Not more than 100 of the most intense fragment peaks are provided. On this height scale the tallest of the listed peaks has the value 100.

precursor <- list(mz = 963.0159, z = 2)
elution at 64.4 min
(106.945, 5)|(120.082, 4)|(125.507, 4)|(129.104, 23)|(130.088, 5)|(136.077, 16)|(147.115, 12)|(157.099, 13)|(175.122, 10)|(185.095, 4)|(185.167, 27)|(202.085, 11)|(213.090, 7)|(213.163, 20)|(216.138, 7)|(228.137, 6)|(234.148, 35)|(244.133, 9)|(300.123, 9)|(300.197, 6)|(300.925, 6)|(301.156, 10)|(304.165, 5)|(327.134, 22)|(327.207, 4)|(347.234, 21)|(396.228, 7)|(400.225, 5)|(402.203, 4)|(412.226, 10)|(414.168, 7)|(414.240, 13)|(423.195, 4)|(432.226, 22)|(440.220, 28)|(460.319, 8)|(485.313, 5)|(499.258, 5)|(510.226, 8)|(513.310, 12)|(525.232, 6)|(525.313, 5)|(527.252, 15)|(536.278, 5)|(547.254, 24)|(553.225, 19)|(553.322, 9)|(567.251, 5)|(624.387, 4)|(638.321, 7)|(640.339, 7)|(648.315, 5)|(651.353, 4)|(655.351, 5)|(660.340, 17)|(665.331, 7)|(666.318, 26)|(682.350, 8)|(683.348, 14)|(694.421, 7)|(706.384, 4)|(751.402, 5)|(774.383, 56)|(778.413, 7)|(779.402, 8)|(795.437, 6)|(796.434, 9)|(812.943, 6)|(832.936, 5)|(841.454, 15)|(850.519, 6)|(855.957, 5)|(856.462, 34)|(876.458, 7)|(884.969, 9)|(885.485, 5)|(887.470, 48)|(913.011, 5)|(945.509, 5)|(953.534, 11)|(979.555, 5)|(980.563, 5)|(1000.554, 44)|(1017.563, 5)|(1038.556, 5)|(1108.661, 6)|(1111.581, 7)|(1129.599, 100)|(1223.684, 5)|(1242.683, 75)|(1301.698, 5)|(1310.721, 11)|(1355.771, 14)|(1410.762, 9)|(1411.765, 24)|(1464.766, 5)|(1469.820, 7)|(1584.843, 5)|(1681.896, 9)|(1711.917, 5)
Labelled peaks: 175.12 -> y1 +R | 304.17 -> y2 +E | 432.23 -> y3 +Q | 547.25 -> y4 +D | 660.34 -> y5 +L | 774.38 -> y6 +N | 887.47 -> y7 +L | 1000.55 -> y8 +L | 1129.60 -> y9 +E | 1242.68 -> y10 +I | 1355.77 -> y11 +L | 1469.82 -> y12 +N | 1584.84 -> y13 +D | 1681.90 -> y14 +P | 841.45 -> y14^2+ | 884.97 -> y15^2+ +S | 157.10 -> b2 +GV | 244.13 -> b3 +S | 683.35 -> b7 | 796.43 -> b8 +I | 1038.56 -> b10 +EL | 1111.58 -> y9-H2O | 832.94 -> y14-NH3^2+ | 876.46 -> y15-NH3^2+ | 665.33 -> b7-H2O | 666.32 -> b7-NH3 | 778.41 -> b8-H2O | 779.40 -> b8-NH3 | 129.10 -> a2 | 216.14 -> a3 | 655.35 -> a7 | 185.10 -> internal-SP | 213.09 -> internal-PD | 228.14 -> internal-NL | 300.12 -> internal-SPD | 327.13 -> internal-PDN | 414.17 -> internal-SPDN | 440.22 -> internal-PDNL | 682.35 -> internal-PDNLIE
Sequence: GVSPDNLIELLNLDQER [secure]
Modified residues: none
Molecular formula: C82H137N23O30
Monoisotopic mass: 1923.9902 Da
Precursor error: +14.1 ppm
Intensity explained: 57%
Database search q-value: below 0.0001
Observed mass: 1924.017 Da

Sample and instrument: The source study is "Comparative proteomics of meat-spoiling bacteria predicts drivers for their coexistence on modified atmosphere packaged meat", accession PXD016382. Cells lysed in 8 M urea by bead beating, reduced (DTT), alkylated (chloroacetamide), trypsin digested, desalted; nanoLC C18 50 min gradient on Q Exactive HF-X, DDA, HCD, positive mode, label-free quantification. Sample details: material: bacterial cells; medium: meat simulation medium; time: exponential growth phase. Digestion: trypsin. Acquired on Q Exactive HF-X with HCD.